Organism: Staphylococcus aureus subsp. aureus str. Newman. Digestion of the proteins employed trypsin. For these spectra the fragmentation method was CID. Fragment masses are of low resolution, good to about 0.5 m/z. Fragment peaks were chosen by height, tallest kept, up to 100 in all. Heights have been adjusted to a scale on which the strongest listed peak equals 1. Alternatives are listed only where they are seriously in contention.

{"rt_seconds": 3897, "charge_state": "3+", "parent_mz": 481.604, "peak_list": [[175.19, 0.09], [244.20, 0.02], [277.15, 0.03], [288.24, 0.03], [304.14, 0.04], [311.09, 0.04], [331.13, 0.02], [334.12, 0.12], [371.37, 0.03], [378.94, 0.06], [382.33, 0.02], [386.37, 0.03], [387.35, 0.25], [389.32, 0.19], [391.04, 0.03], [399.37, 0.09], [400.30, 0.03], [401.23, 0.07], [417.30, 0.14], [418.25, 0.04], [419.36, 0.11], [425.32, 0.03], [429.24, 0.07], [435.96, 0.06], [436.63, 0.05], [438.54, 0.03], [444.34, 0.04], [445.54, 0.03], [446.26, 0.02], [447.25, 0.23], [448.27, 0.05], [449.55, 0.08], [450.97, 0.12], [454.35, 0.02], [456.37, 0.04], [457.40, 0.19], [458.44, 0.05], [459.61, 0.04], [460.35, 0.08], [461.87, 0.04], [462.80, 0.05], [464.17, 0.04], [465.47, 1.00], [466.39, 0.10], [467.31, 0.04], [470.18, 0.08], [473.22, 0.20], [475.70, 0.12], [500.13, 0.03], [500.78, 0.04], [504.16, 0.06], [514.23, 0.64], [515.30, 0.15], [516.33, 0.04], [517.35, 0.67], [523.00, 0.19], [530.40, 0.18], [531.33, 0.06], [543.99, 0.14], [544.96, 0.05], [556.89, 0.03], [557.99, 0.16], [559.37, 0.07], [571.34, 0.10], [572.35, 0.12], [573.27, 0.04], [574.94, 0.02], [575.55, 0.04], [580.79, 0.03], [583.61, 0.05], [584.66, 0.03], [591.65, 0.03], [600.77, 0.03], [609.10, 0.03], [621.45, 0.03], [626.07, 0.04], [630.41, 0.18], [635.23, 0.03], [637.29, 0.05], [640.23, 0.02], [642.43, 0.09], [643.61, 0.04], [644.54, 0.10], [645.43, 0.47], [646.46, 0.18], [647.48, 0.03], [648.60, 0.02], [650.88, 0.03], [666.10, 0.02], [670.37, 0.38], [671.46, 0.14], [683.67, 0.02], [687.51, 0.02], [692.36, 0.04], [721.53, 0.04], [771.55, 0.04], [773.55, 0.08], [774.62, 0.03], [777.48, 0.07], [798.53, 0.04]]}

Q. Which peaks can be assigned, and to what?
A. 175.19 [y1], 304.14 [y2], 417.30 [y3], 530.40 [y4], 645.43 [y5], 773.55 [y6], 387.35 [y6(2+)], 465.47 [y8(2+)], 523.00 [y9(2+)], 571.34 [b5], 670.37 [b6], 798.53 [b7], 457.40 [b8(2+)], 399.37 [b3 or y3-H2O], 514.23 [b4 or b9(2+)], 475.70 [prec-H2O(3+)], 418.25 [y3 iso1], 531.33 [y4 iso1], 646.46 [y5 iso1], 671.46 [b6 iso1], 774.62 [y6 iso1]

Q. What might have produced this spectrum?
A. RIEDGVKDILER
Assignment confidence: almost certain

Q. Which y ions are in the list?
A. y1, y2, y3, y4, y5, y6, y8 and y9.

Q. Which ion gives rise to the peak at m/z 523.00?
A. That peak, m/z 523.00, is y9(2+): the last 9 residues (DGVKDILER), charge 2+.

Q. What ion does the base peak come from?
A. m/z: 465.47 | Ion: y8(2+) | Description: the last 8 residues (GVKDILER), charge 2+